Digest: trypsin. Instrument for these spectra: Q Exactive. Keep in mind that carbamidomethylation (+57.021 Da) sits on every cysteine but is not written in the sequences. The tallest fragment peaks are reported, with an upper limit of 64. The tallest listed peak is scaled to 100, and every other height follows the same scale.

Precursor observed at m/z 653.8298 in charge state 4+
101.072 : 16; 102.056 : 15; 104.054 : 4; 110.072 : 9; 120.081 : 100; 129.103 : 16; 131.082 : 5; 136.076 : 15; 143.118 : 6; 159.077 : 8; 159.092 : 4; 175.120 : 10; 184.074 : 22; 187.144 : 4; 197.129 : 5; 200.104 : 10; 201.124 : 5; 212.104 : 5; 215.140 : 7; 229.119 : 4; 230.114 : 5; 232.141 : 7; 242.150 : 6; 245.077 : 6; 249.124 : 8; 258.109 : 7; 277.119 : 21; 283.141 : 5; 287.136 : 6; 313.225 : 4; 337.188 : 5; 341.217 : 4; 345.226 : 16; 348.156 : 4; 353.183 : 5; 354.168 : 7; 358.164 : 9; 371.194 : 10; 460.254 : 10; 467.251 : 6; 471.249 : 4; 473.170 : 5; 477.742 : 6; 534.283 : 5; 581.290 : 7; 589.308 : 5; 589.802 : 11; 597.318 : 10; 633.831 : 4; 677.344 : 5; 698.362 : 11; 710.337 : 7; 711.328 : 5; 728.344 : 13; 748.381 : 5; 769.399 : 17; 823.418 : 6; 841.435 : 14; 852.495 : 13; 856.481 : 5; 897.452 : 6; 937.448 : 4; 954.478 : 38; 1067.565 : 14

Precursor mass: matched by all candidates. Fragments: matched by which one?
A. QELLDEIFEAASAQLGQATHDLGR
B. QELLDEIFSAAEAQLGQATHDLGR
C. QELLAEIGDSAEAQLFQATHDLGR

A
Matched ions (b and y): 20 for A, 18 for B and 11 for C.

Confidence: 0.99
Ions assigned:
| m/z | ion |
|---|---|
| 101.072 | a1+ |
| 102.056 | imm. E |
| 110.072 | imm. H |
| 120.081 | imm. F |
| 131.082 | AS-CO internal |
| 159.077 | AS internal |
| 175.120 | y1+ |
| 200.104 | AQ internal |
| 201.124 | LD-CO internal |
| 229.119 | LD internal |
| 230.114 | a2+ |
| 232.141 | y2+ |
| 242.150 | QL internal |
| 245.077 | DE internal |
| 249.124 | FE-CO internal |
| 258.109 | b2+ |
| 277.119 | FE internal |
| 287.136 | SAQ internal |
| 345.226 | y3+ |
| 348.156 | FEA internal |
| 353.183 | b3-H2O+ |
| 354.168 | b3-NH3+ |
| 358.164 | LDE internal |
| 371.194 | b3+ |
| 460.254 | y4+ |
| 467.251 | b4-NH3+ |
| 471.249 | ELLD internal |
| 477.742 | y9++ |
| 534.283 | y10++ |
| 581.290 | b5-H2O+ |
| 589.308 | y11-H2O++ |
| 589.802 | y11-NH3++ |
| 597.318 | y5+ |
| 633.831 | y12++ |
| 677.344 | y13++ |
| 698.362 | y6+ |
| 710.337 | y20+++ |
| 711.328 | b6-NH3+ |
| 728.344 | b6+ |
| 748.381 | y15++ |
| 769.399 | y7+ |
| 823.418 | b7-H2O+ |
| 841.435 | b7+ |
| 897.452 | y8+ |
| 937.448 | y9-NH3+ |
| 954.478 | y9+ |
| 1067.565 | y10+ |